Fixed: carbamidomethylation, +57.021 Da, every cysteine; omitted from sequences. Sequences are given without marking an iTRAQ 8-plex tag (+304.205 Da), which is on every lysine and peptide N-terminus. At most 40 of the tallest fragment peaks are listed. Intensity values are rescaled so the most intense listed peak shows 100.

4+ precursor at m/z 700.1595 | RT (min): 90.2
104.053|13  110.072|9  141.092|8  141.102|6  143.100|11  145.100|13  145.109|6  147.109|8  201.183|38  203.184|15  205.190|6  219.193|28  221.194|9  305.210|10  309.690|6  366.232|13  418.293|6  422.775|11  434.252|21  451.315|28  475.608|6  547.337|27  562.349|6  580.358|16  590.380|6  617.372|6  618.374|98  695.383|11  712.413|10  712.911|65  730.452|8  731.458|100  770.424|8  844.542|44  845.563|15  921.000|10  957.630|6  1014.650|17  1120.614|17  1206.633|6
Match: ELAILLGMLDPAEKDEK (prob. 99%)
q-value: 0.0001 | Source protein: Peroxiredoxin-6 (PRDX6, P30041) | Location: 109-125 | Species: Homo sapiens | Observed mass: 2796.609 Da | Stretches of unproven order: M8-L9, P11-K14
Interpreted peaks: M immonium (104.053) | cleaved tag (305.210) | b1 (434.252) | y1 (451.315) | y7^3+ (475.608) | b2 (547.337) | y2-H2O (562.349) | y2 (580.358) | a3 (590.380) | b3 (618.374) | y3 (695.383) | y7^2+ (712.911) | b4 (731.458) | y8^2+ (770.424) | b5 (844.542) | y11^2+ (921.000) | b6 (957.630) | b7 (1014.650)

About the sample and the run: Organism(s): Homo sapiens. Conditions of this sample: material: uterosacral ligament connective tissue. Protein cleavage by trypsin. Source instrument: Q Exactive.